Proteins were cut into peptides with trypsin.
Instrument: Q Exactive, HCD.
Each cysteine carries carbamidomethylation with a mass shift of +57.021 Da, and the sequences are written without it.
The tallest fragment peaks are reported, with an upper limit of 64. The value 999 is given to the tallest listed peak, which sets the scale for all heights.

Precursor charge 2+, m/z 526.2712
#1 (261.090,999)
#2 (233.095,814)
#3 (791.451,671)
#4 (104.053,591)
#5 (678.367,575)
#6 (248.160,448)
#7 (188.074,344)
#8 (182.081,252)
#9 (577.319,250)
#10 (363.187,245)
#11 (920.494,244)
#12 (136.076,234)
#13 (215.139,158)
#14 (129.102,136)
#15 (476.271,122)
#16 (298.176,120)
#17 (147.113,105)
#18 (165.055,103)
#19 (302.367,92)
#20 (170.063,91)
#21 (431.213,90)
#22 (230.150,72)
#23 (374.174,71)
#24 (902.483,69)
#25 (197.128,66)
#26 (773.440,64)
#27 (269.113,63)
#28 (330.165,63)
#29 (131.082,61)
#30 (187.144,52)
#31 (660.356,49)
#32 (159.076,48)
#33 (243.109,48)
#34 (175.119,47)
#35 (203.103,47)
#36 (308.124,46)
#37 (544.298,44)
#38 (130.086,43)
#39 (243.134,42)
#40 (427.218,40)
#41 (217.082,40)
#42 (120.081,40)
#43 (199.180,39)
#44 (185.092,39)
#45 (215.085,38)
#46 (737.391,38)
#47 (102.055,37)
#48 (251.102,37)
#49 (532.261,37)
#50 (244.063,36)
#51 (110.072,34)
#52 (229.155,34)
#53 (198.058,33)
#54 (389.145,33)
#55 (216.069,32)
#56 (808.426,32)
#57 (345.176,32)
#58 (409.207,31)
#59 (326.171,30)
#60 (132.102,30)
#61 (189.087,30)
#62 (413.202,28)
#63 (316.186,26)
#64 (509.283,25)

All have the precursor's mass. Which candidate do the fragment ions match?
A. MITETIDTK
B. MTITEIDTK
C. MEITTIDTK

Answer: C

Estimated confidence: 0.99
Fragment annotation: 102.055 (imm(E)), 104.053 (imm(M)), 129.102 (y1-18), 130.086 (y1-17), 147.113 (y1), 185.092 (int. TT-18), 187.144 (int. IT-28), 189.087 (int. DT-28), 197.128 (int. IT-18), 203.103 (int. TT), 215.139 (int. IT), 217.082 (int. DT), 230.150 (y2-18), 233.095 (a2), 243.134 (int. EI), 248.160 (y2), 261.090 (b2), 298.176 (int. ITT-18), 316.186 (int. ITT), 330.165 (int. TID), 345.176 (y3-18), 363.187 (y3), 374.174 (b3), 431.213 (int. TTID), 476.271 (y4), 577.319 (y5), 660.356 (y6-18), 678.367 (y6), 773.440 (y7-18), 791.451 (y7), 902.483 (y8-18), 920.494 (y8)